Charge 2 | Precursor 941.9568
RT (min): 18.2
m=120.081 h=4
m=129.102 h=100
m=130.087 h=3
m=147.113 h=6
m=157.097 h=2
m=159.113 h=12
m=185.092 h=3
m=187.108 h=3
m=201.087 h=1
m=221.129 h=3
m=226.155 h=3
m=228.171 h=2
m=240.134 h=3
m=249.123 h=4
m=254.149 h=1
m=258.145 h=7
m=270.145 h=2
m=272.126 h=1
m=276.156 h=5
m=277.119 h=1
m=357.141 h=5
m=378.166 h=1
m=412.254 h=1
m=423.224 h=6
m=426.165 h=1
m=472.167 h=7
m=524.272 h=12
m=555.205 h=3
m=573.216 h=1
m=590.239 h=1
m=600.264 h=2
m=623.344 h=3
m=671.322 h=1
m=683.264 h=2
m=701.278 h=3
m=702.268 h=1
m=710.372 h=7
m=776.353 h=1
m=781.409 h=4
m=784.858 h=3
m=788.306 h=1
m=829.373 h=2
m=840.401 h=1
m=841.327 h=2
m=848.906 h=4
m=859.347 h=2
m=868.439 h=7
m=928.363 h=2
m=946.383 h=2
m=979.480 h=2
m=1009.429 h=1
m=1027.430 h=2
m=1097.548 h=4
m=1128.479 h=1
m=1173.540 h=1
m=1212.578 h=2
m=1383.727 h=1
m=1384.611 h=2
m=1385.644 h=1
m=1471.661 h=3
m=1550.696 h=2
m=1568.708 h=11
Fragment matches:
120.081,immonium F
129.102,y1-H2O
130.087,y1-NH3
147.113,y1
157.097,internal-PS-CO
159.113,a2
185.092,internal-PS
187.108,b2
221.129,internal-TF-CO
226.155,internal-KP
228.171,internal-VK
249.123,internal-TF
258.145,y2-H2O
276.156,y2
277.119,internal-FE
357.141,internal-PSGD
378.166,internal-TFE
412.254,b4
423.224,y3
472.167,internal-PSGDD
524.272,y4
573.216,internal-PSGDDT
623.344,y5
671.322,b14-H2O(2+)
710.372,y6
781.409,y7
784.858,y15(2+)
848.906,y16(2+)
868.439,y8
979.480,y9-NH3
1097.548,y10
1173.540,b12
1212.578,y11
1384.611,y13
1471.661,y14
1550.696,y15-H2O
1568.708,y15
Candidate sequences: {"SVKPSGDDTQSASVTFEK": "99%"}
Monoisotopic mass: 1881.8956 Da
Mass error: +1.8 ppm
Explained intensity: 86%
Protein: RNA-binding protein Vip1 (AA0117_g870, A0A177DWJ5)
Residues: 33-50
Specificity: one end was not made by the enzyme

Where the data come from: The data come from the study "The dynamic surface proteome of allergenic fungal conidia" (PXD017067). Conditions of this sample: organism: Alternaria alternata; material: resting conidia. The protein sample was treated with trypsin for digestion. Measured on Q Exactive.